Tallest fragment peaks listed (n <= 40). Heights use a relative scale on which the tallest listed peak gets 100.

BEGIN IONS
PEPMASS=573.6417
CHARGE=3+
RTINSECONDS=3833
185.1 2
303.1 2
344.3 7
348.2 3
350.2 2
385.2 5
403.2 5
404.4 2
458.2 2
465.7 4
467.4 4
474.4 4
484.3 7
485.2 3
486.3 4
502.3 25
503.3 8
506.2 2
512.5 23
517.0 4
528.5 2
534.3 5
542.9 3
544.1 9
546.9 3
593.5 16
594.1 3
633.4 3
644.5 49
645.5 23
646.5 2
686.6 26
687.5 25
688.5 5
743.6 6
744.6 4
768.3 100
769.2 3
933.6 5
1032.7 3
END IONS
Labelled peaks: 344.3 = y(6)++, 486.3 = y(9)++ +GKV, 544.1 = y(10)++ +D, 593.5 = y(11)++ +V, 686.6 = y(12)++ +W, 768.3 = y(13)++ +Y, 512.5 = y(13)+++, 185.1 = b(2) +AL, 348.2 = b(3) +Y, 534.3 = b(4) +W, 633.4 = b(5) +V, 403.2 = b(7)++ +DG, 933.6 = b(8) +K, 467.4 = b(8)++, 1032.7 = b(9) +V, 517.0 = b(9)++, 743.6 = b(13)++
Match: ALYWVDGKVPEQVSK
Chance of being right: 0.99
Calculated monoisotopic mass: 1717.9039 Da | Cleavages seen: 9 of 14 | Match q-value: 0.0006 | Protein's organism: Gallus gallus | Observed mass: 1717.903 Da

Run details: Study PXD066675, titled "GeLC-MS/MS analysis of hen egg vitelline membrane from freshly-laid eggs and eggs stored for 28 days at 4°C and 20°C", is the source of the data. Biological source: Gallus gallus. Experimental condition: strain: Lohmann Tradition laying hens; material: egg vitelline membrane; time: 0 days (freshly laid); treatment: none (freshly laid). The digestion used trypsin. Note that the instrument was LTQ Orbitrap Velos. Fragment m/z values are accurate only to about 0.5.